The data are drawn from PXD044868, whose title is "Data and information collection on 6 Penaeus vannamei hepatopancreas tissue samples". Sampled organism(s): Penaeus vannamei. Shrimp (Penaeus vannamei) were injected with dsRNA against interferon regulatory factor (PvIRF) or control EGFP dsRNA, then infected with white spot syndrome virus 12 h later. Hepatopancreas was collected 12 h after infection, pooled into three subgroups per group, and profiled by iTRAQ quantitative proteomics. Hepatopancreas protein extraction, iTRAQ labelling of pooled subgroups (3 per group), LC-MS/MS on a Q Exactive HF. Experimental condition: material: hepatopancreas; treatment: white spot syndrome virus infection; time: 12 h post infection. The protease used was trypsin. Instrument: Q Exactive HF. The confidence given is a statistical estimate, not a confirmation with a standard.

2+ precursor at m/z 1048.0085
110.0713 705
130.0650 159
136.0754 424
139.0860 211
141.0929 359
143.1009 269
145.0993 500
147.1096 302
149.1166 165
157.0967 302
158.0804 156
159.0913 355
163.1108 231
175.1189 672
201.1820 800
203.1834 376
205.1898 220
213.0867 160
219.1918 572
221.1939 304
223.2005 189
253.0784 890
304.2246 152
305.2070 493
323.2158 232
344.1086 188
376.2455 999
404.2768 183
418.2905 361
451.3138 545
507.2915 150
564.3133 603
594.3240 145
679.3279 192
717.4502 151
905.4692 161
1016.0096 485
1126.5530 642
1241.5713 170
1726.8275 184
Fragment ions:
175.1189 y1
564.3133 y4
679.3279 y5
1126.5530 y9
1241.5713 y10
376.2455 b1
507.2915 b2
594.3240 b3
905.4692 b6-CH4SO
1016.0096 prec-CH4SO++
Possible identities:
1) (itraq8)-AMSIM(ox)N(deam)SFVNDIFER | 0.80
Neutral mass: 2094.002 Da